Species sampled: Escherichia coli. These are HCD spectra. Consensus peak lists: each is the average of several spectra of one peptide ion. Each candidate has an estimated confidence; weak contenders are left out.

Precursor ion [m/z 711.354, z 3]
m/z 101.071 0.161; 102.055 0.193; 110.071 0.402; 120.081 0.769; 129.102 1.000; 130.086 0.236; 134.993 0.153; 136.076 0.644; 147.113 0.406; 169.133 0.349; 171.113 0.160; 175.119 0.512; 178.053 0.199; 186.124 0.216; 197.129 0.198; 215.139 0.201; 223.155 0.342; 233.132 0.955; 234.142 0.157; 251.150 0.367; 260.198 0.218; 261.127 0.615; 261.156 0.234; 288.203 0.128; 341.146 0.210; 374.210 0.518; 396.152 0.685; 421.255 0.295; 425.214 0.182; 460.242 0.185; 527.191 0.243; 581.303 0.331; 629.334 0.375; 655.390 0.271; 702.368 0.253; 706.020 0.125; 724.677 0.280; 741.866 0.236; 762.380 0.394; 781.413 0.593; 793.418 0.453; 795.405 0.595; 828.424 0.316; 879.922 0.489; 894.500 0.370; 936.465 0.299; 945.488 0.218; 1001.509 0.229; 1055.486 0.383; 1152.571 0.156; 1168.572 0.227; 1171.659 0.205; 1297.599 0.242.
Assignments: 102.055 = E immonium | 120.081 = F immonium | 129.102 = y_1-18 | 130.086 = y_1-17 | 136.076 = Y immonium | 147.113 = y_1 | 197.129 = b_2-64 | 233.132 = a_2 | 260.198 = y_2 | 261.127 = b_2 | 374.210 = b_3 | 741.866 = y_13^2+ | 879.922 = y_15^2+ | 936.465 = y_16^2+ | 1055.486 = y_9 | 1168.572 = y_10
Rank 1: M[Oxidation]LIFEGKEIETDTEGYLK, almost certain
Mods: oxidation on M1; Monoisotopic mass: 2131.0395 Da; Cleavages seen: 7 of 17; Source protein: Sulfurtransferase TusE (tusE, P0AB18); Protein's organism: Escherichia coli